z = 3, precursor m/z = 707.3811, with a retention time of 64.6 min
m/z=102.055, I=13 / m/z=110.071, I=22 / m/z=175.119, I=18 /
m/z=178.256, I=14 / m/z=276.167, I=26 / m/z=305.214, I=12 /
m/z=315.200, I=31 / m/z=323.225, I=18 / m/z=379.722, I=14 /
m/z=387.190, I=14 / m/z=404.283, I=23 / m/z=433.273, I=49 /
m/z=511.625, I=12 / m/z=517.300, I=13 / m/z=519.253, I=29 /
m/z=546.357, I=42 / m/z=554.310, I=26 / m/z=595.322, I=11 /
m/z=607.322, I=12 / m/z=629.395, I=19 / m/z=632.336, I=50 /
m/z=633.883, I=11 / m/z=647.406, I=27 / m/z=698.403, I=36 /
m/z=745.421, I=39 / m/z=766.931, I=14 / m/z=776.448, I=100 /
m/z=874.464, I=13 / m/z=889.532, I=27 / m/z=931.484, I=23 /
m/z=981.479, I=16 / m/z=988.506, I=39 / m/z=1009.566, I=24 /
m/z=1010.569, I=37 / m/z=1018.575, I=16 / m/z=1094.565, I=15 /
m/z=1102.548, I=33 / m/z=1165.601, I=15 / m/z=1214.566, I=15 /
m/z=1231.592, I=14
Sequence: (tmtpro)-QITELENGGEILNETR
How sure: near certain
Other contenders: none
Mods: a TMTpro tag on the N-terminus
Chemical formula: C83[13C]7H151N23[15N]2O33
Precursor mass error: +6.3 ppm
Intensity explained: 62%
Cleavages seen: 14 of 15
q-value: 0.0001
Protein match: Glutamyl-tRNA(Gln) amidotransferase subunit B, mitochondrial (Gatb, Q99JT1)
Position in protein: 299-314
Stretches of unproven order: N13-E14
Annotation:
b4	776.448
y5	632.336
b1	433.273
b2	546.357
y6	745.421
y9	988.506
y10	1102.548
y4	519.253
b3	647.406
b5	889.532
y2	276.167
y8	931.484
b3-H2O	629.395
y1	175.119
b6	1018.575
y11-NH3	1214.566
y11	1231.592
immonium E	102.055
y7	874.464
whole tag	305.214

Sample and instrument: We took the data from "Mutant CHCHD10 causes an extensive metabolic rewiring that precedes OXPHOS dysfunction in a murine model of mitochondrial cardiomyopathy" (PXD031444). The analysed material came from Mus musculus. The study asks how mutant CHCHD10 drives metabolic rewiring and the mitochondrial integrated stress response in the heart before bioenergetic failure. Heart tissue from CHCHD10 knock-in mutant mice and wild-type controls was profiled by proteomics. The sample: material: heart. Enzyme: trypsin. The mass spectrometer used was Orbitrap Fusion Lumos, with HCD as the fragmentation method.